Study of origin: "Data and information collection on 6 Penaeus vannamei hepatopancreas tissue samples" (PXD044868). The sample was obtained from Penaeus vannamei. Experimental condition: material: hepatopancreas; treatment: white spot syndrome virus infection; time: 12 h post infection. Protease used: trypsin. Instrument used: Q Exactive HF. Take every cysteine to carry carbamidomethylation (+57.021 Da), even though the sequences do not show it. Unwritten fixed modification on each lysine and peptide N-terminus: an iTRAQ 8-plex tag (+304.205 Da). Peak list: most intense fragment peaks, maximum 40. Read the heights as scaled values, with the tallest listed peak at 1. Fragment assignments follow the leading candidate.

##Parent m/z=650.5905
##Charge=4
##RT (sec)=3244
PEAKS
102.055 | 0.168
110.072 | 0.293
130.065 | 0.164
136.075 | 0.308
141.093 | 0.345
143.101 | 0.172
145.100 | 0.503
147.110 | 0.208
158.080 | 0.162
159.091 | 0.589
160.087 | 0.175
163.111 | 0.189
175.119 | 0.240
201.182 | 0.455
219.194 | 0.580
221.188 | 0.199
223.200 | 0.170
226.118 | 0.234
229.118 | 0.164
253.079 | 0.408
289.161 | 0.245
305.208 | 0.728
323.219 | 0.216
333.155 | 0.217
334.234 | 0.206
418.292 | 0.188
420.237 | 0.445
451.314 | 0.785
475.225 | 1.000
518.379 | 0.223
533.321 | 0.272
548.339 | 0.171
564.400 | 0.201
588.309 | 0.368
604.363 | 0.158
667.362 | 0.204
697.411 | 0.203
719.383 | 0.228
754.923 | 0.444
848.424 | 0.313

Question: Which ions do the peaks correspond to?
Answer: y1 +R 175.12, y3 +GG 289.16, y5 +GE 475.23, y6 +I 588.31, b1 +N[+0.9840] 420.24, b2 +L 533.32, b3 +A 604.36, b4 +D 719.38, b5 +E 848.42, b7++ +IK 697.41, b8++ +D 754.92, imm(E) 102.06

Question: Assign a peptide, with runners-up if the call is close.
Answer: N[+0.9840]LADEIKDLM[+15.9949]DQIGEGGR
Certainty: 0.99

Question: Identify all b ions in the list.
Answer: b1, b2, b3, b4, b5, b7 and b8.

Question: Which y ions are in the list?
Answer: y1, y3, y5 and y6.

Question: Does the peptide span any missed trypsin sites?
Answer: Total missed: 1 (after K7).

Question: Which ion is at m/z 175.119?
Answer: The identity of the m/z 175.119 peak is y1: the last residue (R), charge 1+.